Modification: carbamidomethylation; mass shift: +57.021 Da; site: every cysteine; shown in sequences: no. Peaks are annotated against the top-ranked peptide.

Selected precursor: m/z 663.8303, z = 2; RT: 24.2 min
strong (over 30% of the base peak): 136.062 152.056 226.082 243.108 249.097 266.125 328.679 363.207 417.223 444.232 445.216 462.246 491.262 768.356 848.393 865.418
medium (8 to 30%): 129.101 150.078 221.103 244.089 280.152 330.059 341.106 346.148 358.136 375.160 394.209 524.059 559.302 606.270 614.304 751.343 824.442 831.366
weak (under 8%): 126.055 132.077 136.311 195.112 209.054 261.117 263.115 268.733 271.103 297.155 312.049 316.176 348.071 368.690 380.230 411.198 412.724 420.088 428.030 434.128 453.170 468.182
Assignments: 261.117 (y2) | 375.160 (y3) | 768.356 (y7) | 865.418 (y8) | 266.125 (b2) | 462.246 (b4) | 559.302 (b5) | 328.679 (b6 2+) | 824.442 (b8) | 412.724 (b8 2+) | 243.108 (y2-H2O) | 244.089 (y2-NH3) | 358.136 (y3-NH3) | 751.343 (y7-NH3) | 848.393 (y8-NH3) | 249.097 (b2-NH3) | 346.148 (b3-NH3) | 444.232 (b4-H2O) | 445.216 (b4-NH3) | 368.690 (b7-NH3 2+) | 195.112 (int. PP) | 297.155 (int. PAQ) | 394.209 (int. PPAQ) | 411.198 (int. PAQN) | 491.262 (int. PPPAQ)
Top candidate: QHPVPPPAQNQN - high, 99%
Modified residues: none | Precursor mass error: -1.2 ppm | Intensity explained: 57% | Bond coverage: 7 of 11 | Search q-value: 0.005 | Protein: Zyxin (ZYX, Q15942) | Protein's organism: Homo sapiens | Precursor neutral mass: 1325.646 Da | Peptide ends: one end was not made by the enzyme | Order not fixed by the main ion series: Q1-H2, P3-V4, P7-A8, Q11-N12

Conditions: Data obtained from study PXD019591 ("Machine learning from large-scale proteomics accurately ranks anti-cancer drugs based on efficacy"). Origin (species): Homo sapiens. Sample details: material: cancer cell line. Digestion: trypsin. For these measurements the instrument was Q Exactive Plus.